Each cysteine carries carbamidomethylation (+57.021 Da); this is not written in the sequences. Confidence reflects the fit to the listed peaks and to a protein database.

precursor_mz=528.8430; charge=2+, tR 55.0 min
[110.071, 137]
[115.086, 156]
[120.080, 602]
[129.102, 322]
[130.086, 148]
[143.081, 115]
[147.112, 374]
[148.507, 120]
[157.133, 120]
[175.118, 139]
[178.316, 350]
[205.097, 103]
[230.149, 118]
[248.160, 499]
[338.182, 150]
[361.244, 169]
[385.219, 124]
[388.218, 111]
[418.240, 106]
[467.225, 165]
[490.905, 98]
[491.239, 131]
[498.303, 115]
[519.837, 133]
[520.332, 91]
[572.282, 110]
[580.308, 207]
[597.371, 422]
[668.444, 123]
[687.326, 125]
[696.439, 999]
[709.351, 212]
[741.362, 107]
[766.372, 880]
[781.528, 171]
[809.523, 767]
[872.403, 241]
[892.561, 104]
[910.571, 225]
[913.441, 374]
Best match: RIDIVVLTK [90%]; DLRLVLVTK [10%]
The fragments do not clearly separate these candidates.
Elemental formula: C48H89N13O13
Monoisotopic mass: 1055.6703 Da
Explained intensity: 50%
Bond coverage: 6 of 8
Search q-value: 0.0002
Order not fixed by the main ion series: R1-D3
Fragment matches, taking the likeliest candidate:
129.10 → y1-H2O
130.09 → y1-NH3
147.11 → y1
230.15 → y2-H2O
248.16 → y2
361.24 → y3
385.22 → b3
498.30 → b4
519.84 → precursor-H2O++
520.33 → precursor-NH3++
597.37 → b5
668.44 → a6
696.44 → b6
781.53 → a7
809.52 → b7
892.56 → b8-H2O
910.57 → b8
Likely also present: AAFGEIEYR, charge 2, m/z 528.26; its peaks: b2 143.08, y1 175.12, y2 338.18, y3 467.23, y4 580.31, y5 709.35, y6 766.37, y7 913.44

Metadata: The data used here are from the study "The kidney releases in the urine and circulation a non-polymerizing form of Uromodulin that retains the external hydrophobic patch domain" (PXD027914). Sample details: organism: Homo sapiens; method: Orbitrap Fusion Lumos, trypsin digest, EThcD. Proteolytic enzyme: trypsin. Fragmentation used: HCD.